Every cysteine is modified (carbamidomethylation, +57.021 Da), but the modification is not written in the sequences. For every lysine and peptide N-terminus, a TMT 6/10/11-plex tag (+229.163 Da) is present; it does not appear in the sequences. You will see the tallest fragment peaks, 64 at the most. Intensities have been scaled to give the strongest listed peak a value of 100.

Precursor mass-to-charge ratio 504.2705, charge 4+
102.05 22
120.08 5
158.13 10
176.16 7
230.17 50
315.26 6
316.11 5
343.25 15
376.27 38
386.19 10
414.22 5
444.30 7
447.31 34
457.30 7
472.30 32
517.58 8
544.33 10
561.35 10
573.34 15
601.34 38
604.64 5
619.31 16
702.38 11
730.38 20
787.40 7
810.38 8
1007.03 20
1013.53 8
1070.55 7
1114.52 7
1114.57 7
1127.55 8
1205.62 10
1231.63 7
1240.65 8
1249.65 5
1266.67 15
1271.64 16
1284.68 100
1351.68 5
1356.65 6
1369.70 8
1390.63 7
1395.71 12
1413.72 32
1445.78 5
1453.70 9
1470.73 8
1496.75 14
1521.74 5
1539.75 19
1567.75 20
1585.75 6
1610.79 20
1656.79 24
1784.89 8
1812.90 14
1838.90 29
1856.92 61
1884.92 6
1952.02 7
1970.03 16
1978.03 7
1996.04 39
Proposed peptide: no peptide assigned

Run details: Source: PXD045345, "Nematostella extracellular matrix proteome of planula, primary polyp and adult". Species sampled: Nematostella vectensis. For digestion, trypsin was used. Data were collected on Q Exactive.